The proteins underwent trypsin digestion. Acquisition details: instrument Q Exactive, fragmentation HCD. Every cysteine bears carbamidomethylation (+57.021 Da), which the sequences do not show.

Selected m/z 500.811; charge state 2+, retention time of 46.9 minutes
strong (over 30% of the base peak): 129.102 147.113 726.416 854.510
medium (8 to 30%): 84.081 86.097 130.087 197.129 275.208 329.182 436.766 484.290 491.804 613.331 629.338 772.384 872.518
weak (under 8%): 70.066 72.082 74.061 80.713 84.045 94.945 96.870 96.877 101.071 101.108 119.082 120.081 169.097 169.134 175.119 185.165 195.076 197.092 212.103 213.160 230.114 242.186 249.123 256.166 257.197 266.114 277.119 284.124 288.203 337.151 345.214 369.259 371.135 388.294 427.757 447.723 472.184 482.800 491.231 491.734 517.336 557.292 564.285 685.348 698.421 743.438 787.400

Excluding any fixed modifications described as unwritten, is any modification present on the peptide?
Modifications to report: none.

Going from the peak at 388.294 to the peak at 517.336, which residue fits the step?
The spacing of 129.042 matches glutamate (E), whose residue mass is 129.043.

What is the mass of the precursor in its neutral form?
999.607 Da, i.e. (m/z − 1.00728) × 2.

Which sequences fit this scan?
IVRDELKK, probability 0.99

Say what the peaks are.
147.11 (y1), 275.21 (y2), 388.29 (y3), 517.34 (y4), 213.16 (b2), 369.26 (b3), 484.29 (b4), 613.33 (b5), 726.42 (b6), 854.51 (b7), 427.76 (b7^2), 129.10 (y1-H2O), 130.09 (y1-NH3), 257.20 (y2-H2O), 185.17 (a2), 698.42 (a6), 491.80 (prec-H2O^2), 242.19 (int LK), 72.08 (immonium V), 84.05 (immonium E-H2O), 84.08 (immonium K-NH3), 86.10 (immonium L/I), 101.11 (immonium K)

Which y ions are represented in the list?
y1, y2, y3 and y4.